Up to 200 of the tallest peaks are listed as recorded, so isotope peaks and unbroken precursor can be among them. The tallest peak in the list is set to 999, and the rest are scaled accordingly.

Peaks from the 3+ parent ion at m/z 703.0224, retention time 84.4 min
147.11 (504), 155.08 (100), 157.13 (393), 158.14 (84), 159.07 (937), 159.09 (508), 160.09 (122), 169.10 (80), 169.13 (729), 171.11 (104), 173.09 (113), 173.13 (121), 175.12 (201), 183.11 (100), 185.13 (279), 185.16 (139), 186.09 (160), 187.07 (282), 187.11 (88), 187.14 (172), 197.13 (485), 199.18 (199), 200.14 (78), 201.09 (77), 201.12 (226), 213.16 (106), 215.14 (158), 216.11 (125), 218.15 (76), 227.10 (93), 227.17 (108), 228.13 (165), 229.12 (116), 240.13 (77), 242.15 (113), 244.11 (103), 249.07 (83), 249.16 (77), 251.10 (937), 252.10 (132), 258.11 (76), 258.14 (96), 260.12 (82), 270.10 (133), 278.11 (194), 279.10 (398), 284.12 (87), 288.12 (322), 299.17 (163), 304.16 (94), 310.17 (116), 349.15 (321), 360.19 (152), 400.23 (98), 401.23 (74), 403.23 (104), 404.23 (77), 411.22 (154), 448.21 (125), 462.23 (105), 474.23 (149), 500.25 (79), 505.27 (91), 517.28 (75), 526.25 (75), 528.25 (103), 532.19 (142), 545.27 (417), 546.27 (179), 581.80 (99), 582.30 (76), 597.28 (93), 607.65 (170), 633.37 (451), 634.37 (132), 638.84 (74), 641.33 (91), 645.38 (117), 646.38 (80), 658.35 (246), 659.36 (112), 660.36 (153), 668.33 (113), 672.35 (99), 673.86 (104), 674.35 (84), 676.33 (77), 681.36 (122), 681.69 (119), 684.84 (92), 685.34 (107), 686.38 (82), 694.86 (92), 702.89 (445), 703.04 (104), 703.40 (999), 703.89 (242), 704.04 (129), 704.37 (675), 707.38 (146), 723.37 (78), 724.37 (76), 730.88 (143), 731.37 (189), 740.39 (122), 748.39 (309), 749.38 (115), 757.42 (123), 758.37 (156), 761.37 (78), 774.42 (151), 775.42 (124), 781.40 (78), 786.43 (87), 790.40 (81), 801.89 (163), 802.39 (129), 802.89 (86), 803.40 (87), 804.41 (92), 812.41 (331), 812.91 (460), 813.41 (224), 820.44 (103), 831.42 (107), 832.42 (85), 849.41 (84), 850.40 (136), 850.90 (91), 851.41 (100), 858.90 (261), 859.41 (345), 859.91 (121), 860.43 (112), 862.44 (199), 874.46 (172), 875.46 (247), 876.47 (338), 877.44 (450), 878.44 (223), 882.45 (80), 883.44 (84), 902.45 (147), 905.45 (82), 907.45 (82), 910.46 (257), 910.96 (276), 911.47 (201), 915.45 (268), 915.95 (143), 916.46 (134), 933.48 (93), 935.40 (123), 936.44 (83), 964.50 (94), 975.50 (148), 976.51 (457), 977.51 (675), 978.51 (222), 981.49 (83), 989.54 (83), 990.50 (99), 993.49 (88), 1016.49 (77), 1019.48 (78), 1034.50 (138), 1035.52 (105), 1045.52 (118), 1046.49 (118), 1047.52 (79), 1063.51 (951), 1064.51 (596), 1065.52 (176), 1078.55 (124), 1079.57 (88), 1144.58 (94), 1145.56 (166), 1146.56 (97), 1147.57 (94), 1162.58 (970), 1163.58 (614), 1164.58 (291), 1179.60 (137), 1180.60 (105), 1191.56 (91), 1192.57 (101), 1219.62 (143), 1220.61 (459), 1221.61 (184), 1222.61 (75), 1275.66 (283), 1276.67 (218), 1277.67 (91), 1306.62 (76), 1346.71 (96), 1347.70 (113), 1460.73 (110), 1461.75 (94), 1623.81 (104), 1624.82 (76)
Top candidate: TGEPVYNAIVWQ(deam)DTRTQK
Assignment confidence: secure, 98%
Calculated monoisotopic mass: 2106.0382 Da | Precursor error: +3.4 ppm | Explained intensity: 39% | Order not shown by the fragments: T1-G2, P4-V5, T14-Q17
Identified fragments:
ion	m/z
y1+	147.11
b2+	159.07
imm. W	159.09
imm. W isotope	160.09
y2-NH3+	258.14
a3+	260.12
b3-H2O+	270.10
internal GEP	284.12
b3+	288.12
internal NAI	299.17
internal YNA	349.15
internal PVY	360.19
internal VYNA	448.21
internal YNAI	462.23
internal PVYN	474.23
internal PVYNA	545.27
internal PVYNA isotope	546.27
y9++	581.80
y9++ isotope	582.30
y5+	633.37
y5+ isotope	634.37
internal PVYNAI	658.35
internal PVYNAI isotope	659.36
y11++	673.86
y12++	730.88
y6-NH3+	731.37
y6+	748.39
y13++	812.41
y13++ isotope	812.91
y13++ 2nd isotope	813.41
y7-H2O+	859.41
y7+	877.44
y7+ isotope	878.44
y15++	910.46
y15++ isotope	910.96
y15++ 2nd isotope	911.47
y8-H2O+	1045.52
y8-NH3+	1046.49
y8+	1063.51
y8+ isotope	1064.51
y8+ 2nd isotope	1065.52
y9-H2O+	1144.58
y9-NH3+	1145.56
y9-NH3+ isotope	1146.56
y9-NH3+ 2nd isotope	1147.57
y9+	1162.58
y9+ isotope	1163.58
y9+ 2nd isotope	1164.58
y10+	1275.66
y10+ isotope	1276.67
y10+ 2nd isotope	1277.67
y11+	1346.71
y12+	1460.73
y13+	1623.81
y13+ isotope	1624.82

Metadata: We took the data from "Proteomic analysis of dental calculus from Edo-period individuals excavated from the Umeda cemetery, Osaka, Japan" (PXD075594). The sample: organism: Homo sapiens; material: dental calculus (archaeological). The peptides result from digestion with trypsin. Spectra from Q Exactive Plus, fragmentation method HCD.